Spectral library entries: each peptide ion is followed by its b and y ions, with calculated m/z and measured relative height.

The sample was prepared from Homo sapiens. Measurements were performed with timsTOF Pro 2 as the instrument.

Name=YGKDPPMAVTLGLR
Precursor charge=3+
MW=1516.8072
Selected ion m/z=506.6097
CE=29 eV
Peak m/z|rel_int|ion
458.309|415|y4
464.214|460|b4
527.807|630|y10++
559.356|999|y5
561.267|381|b5
658.425|475|y6
789.360|430|b7
860.397|630|b8
860.502|445|y8
1054.608|305|y10

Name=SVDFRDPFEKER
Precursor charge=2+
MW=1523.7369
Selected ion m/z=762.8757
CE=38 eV
Peak m/z|rel_int|ion
449.203|802|b4
708.367|841|y5
720.331|983|b6
805.420|472|y6
1350.632|999|b11

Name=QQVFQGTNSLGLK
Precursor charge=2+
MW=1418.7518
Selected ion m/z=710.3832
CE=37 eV
Peak m/z|rel_int|ion
257.124|550|b2
260.197|999|y2
317.218|400|y3
356.193|807|b3
430.302|506|y4
503.261|518|b4
517.334|571|y5
631.320|481|b5
631.377|432|y6
732.425|510|y7
789.446|660|y8
917.505|501|y9
1064.573|371|y10
1163.642|534|y11

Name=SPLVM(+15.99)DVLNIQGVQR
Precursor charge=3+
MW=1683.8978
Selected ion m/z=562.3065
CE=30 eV
Peak m/z|rel_int|ion
397.245|263|b4
402.246|443|y3
459.267|560|y4
587.326|999|y5
659.307|551|b6
700.410|478|y6
758.375|717|b7
814.453|575|y7
871.459|327|b8
985.502|102|b9

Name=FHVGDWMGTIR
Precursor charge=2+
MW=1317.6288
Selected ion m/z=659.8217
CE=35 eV
Peak m/z|rel_int|ion
285.135|999|b2
384.203|887|b3
763.392|469|y6
878.419|514|y7
935.440|714|y8
1034.509|530|y9

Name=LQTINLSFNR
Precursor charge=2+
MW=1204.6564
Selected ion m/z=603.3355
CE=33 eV
Peak m/z|rel_int|ion
242.150|298|b2
343.198|524|b3
436.230|440|y3
456.282|296|b4
523.262|643|y4
570.325|211|b5
636.346|654|y5
683.409|248|b6
750.389|999|y6
863.473|287|y7
917.509|175|b8
964.521|550|y8
1092.580|233|y9

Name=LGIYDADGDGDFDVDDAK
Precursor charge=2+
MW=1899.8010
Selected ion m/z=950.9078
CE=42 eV
Peak m/z|rel_int|ion
218.150|788|y2
333.177|987|y3
448.204|645|y4
547.272|974|y5
562.287|583|b5
633.324|744|b6
662.299|776|y6
748.351|819|b7
805.373|540|b8
809.368|379|y7
920.400|664|b9
924.395|931|y8
981.416|695|y9
1092.448|502|b11
1096.443|316|y10
1153.464|534|y11
1268.491|329|y12
1339.528|999|y13
1454.555|633|y14

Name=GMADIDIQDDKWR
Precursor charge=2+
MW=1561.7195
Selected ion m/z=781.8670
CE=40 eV
Peak m/z|rel_int|ion
361.198|370|y2
375.133|999|b4
488.217|508|b5
489.293|743|y3
603.244|394|b6
604.320|463|y4
719.347|357|y5
847.406|459|y6
960.490|370|y7
1075.517|382|y8
1188.601|276|y9
1303.628|516|y10
1374.665|382|y11

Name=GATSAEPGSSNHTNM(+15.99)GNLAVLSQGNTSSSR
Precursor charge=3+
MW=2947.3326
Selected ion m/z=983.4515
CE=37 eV
Peak m/z|rel_int|ion
262.151|101|y2
388.183|425|b5
436.215|769|y4
517.225|999|b6
537.263|468|y5
614.278|211|b7
651.306|558|y6
708.327|535|y7
717.371|632|y14++
758.332|394|b9
836.386|242|y8
871.874|523|b18++
907.392|519|b19++
923.418|527|y9
956.926|402|b20++
1013.468|753|b21++
1036.502|340|y10
1056.984|484|b22++
1135.570|429|y11
1206.607|226|y12
1216.565|699|y24++
1410.644|226|y28++

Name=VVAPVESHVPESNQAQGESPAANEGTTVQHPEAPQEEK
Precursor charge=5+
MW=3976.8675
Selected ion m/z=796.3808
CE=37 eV
Peak m/z|rel_int|ion
367.234|559|b4
572.803|650|b11++
595.345|140|b6
616.320|702|b12++
630.309|340|y5
696.841|545|y12++
701.346|501|y6
772.889|842|b15++
775.876|999|y14++
819.436|602|b8
836.918|319|b16++
840.397|501|y15++
897.419|519|y16++
918.504|702|b9
927.442|637|y8
929.950|532|b18++
932.937|799|y17++
1016.982|480|y19++
1060.498|593|y20++
1064.501|506|y9
1093.030|118|b22++
1125.019|628|y21++
1153.530|436|y22++
1217.559|445|y23++
1345.675|371|b13

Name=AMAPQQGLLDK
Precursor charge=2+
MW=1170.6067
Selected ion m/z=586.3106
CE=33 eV
Peak m/z|rel_int|ion
274.122|641|b3
371.175|204|b4
375.224|534|y3
488.308|645|y4
499.233|626|b5
545.329|323|y5
673.388|577|y6
801.446|553|y7
898.499|999|y8
969.536|238|y9

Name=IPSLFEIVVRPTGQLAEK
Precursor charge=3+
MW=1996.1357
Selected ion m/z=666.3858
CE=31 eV
Peak m/z|rel_int|ion
298.176|692|b3
549.817|160|y10++
599.351|628|y11++
687.371|480|b6
720.414|954|y13++
793.949|999|y14++
850.491|768|y15++
894.007|980|y16++
899.524|679|b8
942.533|621|y17++

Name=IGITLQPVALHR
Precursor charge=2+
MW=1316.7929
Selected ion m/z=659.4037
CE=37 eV
Peak m/z|rel_int|ion
284.197|320|b3
312.178|176|y2
385.245|292|b4
425.262|210|y3
496.299|116|y4
595.367|215|y5
626.387|50|b6
692.420|999|y6
723.440|156|b7
820.479|704|y7
822.508|61|b8
933.563|128|y8
1034.611|275|y9
1204.716|225|y11

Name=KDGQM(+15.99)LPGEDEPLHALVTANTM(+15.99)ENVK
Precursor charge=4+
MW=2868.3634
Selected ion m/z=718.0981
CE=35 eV
Peak m/z|rel_int|ion
288.626|687|b5++
426.200|317|y7++
429.209|404|b4
512.242|663|y9++
576.245|858|b5
636.302|634|y5
689.329|541|b6
722.367|843|y13++
737.350|624|y6
782.359|999|b14++
817.878|682|b15++
827.435|921|y15++
843.403|765|b8
851.393|678|y7
874.420|526|b16++
922.430|867|y8
923.954|940|b17++
949.470|692|y17++
1009.996|512|b19++
1023.478|502|y9
1067.018|565|b20++
1091.028|760|y20++
1306.667|536|y12